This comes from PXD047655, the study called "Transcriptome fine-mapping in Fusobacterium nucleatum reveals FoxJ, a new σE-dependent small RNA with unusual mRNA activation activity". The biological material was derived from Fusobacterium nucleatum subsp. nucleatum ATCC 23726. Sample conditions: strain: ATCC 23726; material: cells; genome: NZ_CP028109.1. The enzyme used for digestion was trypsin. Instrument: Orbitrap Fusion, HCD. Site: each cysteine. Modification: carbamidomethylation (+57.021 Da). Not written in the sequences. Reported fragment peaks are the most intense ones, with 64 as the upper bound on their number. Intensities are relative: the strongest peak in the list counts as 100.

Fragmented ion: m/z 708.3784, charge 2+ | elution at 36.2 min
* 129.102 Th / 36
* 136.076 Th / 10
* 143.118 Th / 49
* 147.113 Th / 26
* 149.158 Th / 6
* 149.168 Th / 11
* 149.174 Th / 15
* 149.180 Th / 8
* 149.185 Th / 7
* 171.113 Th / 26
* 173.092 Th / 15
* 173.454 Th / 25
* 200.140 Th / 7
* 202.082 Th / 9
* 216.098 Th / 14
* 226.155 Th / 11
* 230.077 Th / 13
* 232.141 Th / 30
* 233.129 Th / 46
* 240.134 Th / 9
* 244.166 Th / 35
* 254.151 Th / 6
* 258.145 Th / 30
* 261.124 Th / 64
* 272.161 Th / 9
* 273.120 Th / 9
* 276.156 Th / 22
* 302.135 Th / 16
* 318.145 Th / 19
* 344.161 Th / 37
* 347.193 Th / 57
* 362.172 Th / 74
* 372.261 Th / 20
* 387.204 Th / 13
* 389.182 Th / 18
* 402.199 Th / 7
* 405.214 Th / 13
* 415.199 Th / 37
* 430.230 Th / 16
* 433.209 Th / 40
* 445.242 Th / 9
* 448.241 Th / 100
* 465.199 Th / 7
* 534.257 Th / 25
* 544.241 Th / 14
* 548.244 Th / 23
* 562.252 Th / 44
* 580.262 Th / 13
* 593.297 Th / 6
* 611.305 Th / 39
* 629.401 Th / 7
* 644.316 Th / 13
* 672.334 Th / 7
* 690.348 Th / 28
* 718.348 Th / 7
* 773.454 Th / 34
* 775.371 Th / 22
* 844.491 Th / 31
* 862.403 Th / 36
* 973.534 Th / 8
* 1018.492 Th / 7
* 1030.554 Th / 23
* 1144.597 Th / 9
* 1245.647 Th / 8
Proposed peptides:
  GITNGEAGSSGIKPK (99%)
Elemental formula: C59H102N18O22; Error: +0.5 ppm; Bond coverage: 10 of 14; Organism: Fusobacterium nucleatum; Neutral mass: 1414.742 Da
Peak assignments: y1-H2O = 129.102, a2 = 143.118, y1 = 147.113, b2 = 171.113, int(AGS) = 216.098, y2-H2O = 226.155, int(SGI-H2O) = 240.134, y2 = 244.166, b3-H2O = 254.151, int(SGI) = 258.145, b3 = 272.161, int(TNG) = 273.120, y3 = 372.261, y6 = 629.401, y8 = 773.454, y9 = 844.491, y10 = 973.534, y11 = 1030.554, y12 = 1144.597, y13 = 1245.647